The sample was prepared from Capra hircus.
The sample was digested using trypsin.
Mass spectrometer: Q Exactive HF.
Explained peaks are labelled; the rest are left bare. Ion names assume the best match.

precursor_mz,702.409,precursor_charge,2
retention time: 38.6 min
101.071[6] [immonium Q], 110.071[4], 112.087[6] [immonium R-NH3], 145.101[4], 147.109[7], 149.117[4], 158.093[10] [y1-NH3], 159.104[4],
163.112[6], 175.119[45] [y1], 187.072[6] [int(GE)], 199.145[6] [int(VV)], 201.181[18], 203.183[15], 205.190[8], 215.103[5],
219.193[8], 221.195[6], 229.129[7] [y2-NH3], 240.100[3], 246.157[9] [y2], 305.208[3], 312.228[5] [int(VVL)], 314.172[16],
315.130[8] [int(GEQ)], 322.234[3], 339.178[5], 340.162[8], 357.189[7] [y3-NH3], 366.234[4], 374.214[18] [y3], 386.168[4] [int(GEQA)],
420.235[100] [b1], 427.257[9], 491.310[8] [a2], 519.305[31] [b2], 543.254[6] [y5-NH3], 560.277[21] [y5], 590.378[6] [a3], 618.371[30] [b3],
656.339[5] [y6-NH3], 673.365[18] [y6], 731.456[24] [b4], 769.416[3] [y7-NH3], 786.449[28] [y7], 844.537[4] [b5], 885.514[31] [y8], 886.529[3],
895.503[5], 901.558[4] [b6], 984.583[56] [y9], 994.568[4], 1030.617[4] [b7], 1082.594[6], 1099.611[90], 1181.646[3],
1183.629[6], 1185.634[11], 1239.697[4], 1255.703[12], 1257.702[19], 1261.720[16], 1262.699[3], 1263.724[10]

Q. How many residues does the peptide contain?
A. It has 10 residues.

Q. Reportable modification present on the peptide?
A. Yes, it carries an iTRAQ 8-plex tag on the N-terminus.

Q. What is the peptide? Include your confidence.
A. (+304.21)-DVVLIGEQAR - 99%

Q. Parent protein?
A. Guanylate cyclase soluble subunit alpha-1 (A0A8C2RN87), residues 458 to 467; the same sequence is also encoded elsewhere (other genes: 2).